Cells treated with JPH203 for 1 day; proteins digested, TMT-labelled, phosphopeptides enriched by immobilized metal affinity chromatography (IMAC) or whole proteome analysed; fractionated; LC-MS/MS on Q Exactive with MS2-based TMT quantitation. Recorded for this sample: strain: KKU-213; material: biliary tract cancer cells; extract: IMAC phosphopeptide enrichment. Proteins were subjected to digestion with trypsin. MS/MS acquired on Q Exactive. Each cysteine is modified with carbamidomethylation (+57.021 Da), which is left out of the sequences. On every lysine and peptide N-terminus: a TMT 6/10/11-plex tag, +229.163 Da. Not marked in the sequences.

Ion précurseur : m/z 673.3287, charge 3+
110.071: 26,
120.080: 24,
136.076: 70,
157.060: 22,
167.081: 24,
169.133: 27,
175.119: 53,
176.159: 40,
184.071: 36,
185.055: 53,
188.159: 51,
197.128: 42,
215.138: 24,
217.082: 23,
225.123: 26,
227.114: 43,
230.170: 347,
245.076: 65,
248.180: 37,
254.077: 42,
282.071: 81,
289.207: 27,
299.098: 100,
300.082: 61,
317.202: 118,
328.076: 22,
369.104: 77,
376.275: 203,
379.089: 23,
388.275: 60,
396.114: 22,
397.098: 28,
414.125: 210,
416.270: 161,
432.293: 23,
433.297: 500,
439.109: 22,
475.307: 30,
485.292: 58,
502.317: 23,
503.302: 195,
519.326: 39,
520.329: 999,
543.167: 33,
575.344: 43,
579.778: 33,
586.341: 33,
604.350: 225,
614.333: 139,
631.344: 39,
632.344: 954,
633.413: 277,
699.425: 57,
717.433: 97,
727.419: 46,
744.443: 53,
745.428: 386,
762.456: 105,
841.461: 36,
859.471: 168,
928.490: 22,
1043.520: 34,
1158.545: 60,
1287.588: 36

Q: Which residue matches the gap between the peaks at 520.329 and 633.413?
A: Taking the difference yields 113.084, in agreement with leucine or isoleucine (L/I), residue mass 113.084.

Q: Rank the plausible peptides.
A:
1. SVSEINS(+79.97)DDELSGK | 99%

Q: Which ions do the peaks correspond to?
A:
* 217.082 = int SE
* 230.170 = whole tag
* 245.076 = int DE
* 289.207 = a1
* 317.202 = b1
* 376.275 = y1
* 388.275 = a2
* 416.270 = b2
* 433.297 = y2
* 475.307 = a3
* 485.292 = b3-H2O
* 502.317 = y3-H2O
* 503.302 = b3
* 520.329 = y3
* 604.350 = a4
* 614.333 = b4-H2O
* 632.344 = b4
* 633.413 = y4
* 717.433 = a5
* 727.419 = b5-H2O
* 744.443 = y5-H2O
* 745.428 = b5
* 762.456 = y5
* 841.461 = b6-H2O
* 859.471 = b6
* 928.490 = b7-H3PO4
* 1043.520 = b8-H3PO4
* 1158.545 = b9-H3PO4
* 1287.588 = b10-H3PO4

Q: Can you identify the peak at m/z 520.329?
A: Ion: y3. m/z: 520.329. Corresponds to the last 3 residues (SGK), charge 1+.

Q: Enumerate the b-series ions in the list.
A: b1, b2, b3, b4, b5 and b6.